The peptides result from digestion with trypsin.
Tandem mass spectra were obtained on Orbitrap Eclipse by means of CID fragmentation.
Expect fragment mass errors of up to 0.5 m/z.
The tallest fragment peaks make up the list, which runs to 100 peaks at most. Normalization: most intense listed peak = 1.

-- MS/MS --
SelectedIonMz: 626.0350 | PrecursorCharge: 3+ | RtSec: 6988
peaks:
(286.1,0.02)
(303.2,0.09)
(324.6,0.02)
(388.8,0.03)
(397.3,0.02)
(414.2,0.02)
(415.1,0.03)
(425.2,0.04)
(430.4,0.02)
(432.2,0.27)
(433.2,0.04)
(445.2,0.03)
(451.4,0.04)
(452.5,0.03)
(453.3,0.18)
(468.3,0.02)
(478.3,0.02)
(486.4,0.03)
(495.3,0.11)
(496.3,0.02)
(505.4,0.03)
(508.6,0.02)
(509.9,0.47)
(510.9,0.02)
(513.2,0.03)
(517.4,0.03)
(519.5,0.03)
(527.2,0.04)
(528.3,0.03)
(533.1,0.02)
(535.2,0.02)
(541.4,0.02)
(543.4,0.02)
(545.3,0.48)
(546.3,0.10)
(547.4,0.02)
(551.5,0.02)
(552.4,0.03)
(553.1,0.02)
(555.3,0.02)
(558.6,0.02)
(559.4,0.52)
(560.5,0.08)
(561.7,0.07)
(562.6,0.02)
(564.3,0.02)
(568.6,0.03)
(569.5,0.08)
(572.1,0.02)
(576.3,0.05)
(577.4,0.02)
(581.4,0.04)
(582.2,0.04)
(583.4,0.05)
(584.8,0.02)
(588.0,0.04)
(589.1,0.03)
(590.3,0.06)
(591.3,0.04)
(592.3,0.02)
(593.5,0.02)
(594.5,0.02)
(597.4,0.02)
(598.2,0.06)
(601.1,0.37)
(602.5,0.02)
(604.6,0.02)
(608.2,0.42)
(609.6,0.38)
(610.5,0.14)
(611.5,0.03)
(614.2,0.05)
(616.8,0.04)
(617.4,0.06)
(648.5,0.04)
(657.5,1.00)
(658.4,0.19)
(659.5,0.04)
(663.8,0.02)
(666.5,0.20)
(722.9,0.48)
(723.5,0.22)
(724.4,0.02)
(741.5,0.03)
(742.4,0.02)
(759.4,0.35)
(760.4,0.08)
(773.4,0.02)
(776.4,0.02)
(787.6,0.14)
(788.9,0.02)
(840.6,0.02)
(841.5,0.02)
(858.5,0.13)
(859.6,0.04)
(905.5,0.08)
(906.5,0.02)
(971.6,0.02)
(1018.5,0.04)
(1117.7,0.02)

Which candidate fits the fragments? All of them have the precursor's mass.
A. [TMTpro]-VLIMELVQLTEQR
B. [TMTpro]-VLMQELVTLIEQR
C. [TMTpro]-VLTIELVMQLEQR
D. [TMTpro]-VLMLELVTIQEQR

[TMTpro]-VLMQELVTLIEQR, listed as B.

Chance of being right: 0.99
Interpreted peaks: 657.5 [b9-H2O++], 559.4 [b7++], 722.9 [b10++], 545.3 [y4], 509.9 [b6++], 609.6 [b8++], 601.1 [b8-H2O++], 759.4 [y6], 432.2 [y3], 666.5 [b9++], 453.3 [b5++], 787.6 [b11++], 858.5 [y7], 546.3 [y4 iso1], 303.2 [y2], 905.5 [b5], 760.4 [y6 iso1], 648.5 [b3], 433.2 [y3 iso1], 859.6 [y7 iso1], 527.2 [y4-H2O], 1018.5 [b6], 517.4 [b2], 486.4 [y8++], 415.1 [y3-NH3], 1117.7 [b7], 971.6 [y8], 414.2 [y3-H2O], 906.5 [b5 iso1]